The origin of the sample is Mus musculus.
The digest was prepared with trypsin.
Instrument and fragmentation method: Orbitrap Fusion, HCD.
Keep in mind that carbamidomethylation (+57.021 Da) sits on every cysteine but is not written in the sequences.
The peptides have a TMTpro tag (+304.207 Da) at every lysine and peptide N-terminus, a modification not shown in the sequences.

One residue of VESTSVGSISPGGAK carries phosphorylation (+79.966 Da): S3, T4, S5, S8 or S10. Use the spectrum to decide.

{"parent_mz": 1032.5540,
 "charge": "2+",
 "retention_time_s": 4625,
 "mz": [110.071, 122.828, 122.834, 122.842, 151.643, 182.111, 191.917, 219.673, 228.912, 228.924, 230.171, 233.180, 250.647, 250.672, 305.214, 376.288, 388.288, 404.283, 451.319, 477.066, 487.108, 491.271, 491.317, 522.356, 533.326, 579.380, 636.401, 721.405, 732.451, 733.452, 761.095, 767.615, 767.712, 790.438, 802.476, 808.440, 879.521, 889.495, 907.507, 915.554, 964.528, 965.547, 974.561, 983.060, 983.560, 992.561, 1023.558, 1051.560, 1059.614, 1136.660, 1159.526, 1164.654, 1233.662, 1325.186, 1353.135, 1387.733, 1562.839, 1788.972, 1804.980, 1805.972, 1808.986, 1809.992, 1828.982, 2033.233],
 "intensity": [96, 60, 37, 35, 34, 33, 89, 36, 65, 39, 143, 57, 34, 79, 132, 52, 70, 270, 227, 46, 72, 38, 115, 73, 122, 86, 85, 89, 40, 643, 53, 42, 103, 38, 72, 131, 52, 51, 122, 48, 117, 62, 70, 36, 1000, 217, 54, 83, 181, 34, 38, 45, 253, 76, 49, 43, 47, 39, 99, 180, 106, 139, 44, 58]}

What is seen for b8 at 1051.560 and b9 at 1164.654 fits S10 and does not fit S8. Agreement with b5 at 808.440, b6 at 907.507 and b7 at 964.528 is found for S10 but not for S5. When tested against b5 at 808.440, b6 at 907.507 and b7 at 964.528, the placement at S10 holds and the placement at T4 does not. The peptide is VESTSVGSIS(ph)PGGAK, with the modification on S10.

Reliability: secure
Labelled peaks: y1 451.319; y2 522.356; y3 579.380; y4 636.401; y5 733.452; b1 404.283; b2 533.326; b4 721.405; b5 808.440; b6 907.507; b7 964.528; b8 1051.560; b9 1164.654; y6-H3PO4 802.476; y7-H3PO4 915.554; y9-H3PO4 1059.614; y14-H3PO4 1562.839; b6-H2O 889.495; b10-H3PO4 1233.662; b12-H3PO4 1387.733; a1 376.288; prec-H3PO4^2 983.560; tag ion 305.214